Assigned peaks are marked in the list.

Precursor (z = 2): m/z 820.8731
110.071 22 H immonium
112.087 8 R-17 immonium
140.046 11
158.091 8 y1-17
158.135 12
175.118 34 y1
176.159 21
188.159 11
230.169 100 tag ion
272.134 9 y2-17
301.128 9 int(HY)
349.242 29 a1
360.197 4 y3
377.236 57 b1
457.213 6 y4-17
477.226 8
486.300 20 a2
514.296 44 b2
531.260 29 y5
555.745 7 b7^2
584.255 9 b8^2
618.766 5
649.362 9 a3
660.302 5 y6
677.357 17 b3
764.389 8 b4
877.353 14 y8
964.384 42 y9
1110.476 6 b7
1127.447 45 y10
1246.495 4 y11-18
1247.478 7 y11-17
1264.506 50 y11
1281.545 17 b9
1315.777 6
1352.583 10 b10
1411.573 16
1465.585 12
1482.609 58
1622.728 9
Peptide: [+229.1629]-FHYSGC[+57.0215]EGNANR (secure, 99%)
PTMs: a TMT 6/10/11-plex tag on the N-terminus and carbamidomethylation on C6
Theoretical neutral mass: 1639.7364 Da
Precursor mass error: -2.9 ppm
Explained intensity: 79%
Bond coverage: 10 of 11
Measured neutral mass: 1639.732 Da

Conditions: The biological source of the sample is Nematostella vectensis. Conditions of this sample: material: decellularized mesoglea (extracellular matrix). The digestion used trypsin. The instrument in this experiment was Q Exactive.